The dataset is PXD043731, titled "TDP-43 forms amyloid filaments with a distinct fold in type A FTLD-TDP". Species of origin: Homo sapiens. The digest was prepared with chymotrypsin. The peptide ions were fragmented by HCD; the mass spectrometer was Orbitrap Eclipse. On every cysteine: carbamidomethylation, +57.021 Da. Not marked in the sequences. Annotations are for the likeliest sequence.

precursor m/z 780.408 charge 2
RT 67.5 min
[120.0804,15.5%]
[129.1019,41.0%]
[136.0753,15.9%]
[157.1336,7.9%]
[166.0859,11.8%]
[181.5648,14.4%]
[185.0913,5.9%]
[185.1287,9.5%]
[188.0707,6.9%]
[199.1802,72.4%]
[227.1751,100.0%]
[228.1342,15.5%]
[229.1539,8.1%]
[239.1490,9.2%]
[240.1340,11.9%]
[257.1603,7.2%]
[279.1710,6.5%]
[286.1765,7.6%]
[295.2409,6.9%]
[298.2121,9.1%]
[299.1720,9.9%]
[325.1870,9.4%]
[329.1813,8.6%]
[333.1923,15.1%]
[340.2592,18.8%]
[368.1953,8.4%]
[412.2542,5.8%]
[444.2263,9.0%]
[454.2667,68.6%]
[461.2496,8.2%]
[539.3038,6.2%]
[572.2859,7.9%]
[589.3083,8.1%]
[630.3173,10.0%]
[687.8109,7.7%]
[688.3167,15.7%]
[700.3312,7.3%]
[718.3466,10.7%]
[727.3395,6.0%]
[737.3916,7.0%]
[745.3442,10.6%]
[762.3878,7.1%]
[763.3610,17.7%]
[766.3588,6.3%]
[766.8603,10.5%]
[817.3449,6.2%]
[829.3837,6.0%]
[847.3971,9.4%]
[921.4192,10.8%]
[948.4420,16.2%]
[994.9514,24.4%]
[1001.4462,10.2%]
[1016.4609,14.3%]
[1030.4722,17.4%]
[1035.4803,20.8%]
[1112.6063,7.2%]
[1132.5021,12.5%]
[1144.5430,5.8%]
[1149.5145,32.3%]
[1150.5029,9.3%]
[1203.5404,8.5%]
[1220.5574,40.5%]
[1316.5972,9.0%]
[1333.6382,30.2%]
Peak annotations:
y2 +KW	333.1923
y3 +Q	461.2496
y4 +Q	589.3083
y5 +E	718.3466
y6 +E	847.3971
y7 +T	948.4420
y8 +S	1035.4803
y9 +N	1149.5145
y10 +A	1220.5574
y11 +L	1333.6382
b2 +LL	227.1751
b3 +L	340.2592
y3-NH3	444.2263
y4-NH3	572.2859
y6-H2O	829.3837
a2	199.1802
int(LA-CO)	157.1336
int(LA)	185.1287
int(QK)	257.1603
int(LLA)	298.2121
int(LAN)	299.1720
int(LLAN)	412.2542
Candidates:
  LLLANSTEEQQKW - near certain
Calculated mass: 1558.7991 Da | Explained intensity: 47% | Backbone bonds with an ion: 10 of 12 | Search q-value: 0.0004 | Taxon: Homo sapiens | Measured neutral mass: 1558.801 Da | Order not fixed by the main ion series: K12-W13